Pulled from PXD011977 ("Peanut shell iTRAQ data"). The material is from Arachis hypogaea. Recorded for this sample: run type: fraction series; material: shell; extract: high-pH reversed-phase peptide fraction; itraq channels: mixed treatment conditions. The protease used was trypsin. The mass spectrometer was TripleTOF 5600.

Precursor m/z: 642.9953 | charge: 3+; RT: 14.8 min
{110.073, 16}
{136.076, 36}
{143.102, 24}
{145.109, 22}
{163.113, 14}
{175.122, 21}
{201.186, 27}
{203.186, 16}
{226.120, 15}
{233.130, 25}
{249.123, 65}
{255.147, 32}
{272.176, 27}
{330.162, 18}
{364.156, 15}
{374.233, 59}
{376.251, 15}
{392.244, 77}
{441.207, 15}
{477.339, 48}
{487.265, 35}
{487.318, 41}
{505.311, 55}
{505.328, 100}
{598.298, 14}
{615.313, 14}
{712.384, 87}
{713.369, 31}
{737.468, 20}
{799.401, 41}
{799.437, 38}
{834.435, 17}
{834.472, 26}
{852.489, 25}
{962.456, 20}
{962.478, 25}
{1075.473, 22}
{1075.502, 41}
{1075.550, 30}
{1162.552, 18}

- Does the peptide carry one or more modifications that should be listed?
  Yes, as follows: an iTRAQ 8-plex tag on the N-terminus and oxidation on P6.

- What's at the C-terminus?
  R, arginine.

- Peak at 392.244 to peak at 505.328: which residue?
  Taking the difference yields 113.084, in agreement with leucine or isoleucine (L/I), residue mass 113.084.

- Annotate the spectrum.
  272.176 y(2) +PR, 487.265 y(4) +SQ, 615.313 y(5) +Q, 712.384 y(6) +P, 799.401 y(7) +S, 962.478 y(8) +Y, 1075.502 y(9) +P(ox), 1162.552 y(10) +S, 392.244 b(1) +(itraq8)-S, 505.328 b(2) +L, 852.489 b(5) +PYS, 255.147 y(2)-NH3, 598.298 y(5)-NH3, 487.318 b(2)-H2O, 834.472 b(5)-H2O, 477.339 a(2), 226.120 PQ internal, 136.076 imm(Y)

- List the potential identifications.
  1. (itraq8)-SLPYSP(ox)YSPQSQPR - fairly high, 90%

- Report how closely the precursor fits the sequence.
  m/z calculated: 643.0003. Resulting error: -7.7 ppm.

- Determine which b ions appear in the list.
  b1, b2 and b5.

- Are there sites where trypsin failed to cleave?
  There are none.